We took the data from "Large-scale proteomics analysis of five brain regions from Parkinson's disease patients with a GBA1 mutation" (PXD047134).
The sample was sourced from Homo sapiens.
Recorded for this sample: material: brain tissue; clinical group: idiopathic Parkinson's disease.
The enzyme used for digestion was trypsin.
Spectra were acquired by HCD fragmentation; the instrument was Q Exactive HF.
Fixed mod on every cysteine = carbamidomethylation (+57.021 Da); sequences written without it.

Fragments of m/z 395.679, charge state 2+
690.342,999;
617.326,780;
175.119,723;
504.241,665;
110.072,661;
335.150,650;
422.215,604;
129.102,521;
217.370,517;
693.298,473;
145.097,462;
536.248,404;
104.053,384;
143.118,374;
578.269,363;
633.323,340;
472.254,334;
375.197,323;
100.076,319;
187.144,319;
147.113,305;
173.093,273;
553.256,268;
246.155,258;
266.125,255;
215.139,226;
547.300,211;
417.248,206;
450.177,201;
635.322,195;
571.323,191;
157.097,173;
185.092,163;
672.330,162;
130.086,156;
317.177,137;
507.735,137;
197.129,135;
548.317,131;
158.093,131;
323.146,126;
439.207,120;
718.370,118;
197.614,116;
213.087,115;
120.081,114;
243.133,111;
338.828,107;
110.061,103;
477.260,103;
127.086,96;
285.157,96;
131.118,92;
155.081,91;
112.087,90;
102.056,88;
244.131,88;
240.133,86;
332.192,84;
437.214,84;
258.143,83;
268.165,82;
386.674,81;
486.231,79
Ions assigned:
  175.119 y(1)
  335.150 y(2)
  158.093 y(1)-NH3
  386.674 precursor-H2O(2+)
  112.087 R-NH3 immonium
Match: VDPGSCR, highly likely
PTMs: only the fixed ones | Backbone bonds with an ion: 2 of 6 | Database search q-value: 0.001 | Source protein: G protein-regulated inducer of neurite outgrowth 1 (GPRIN1, Q7Z2K8) | Residues: 670-676 | Residues whose order the peaks leave open: V1-S5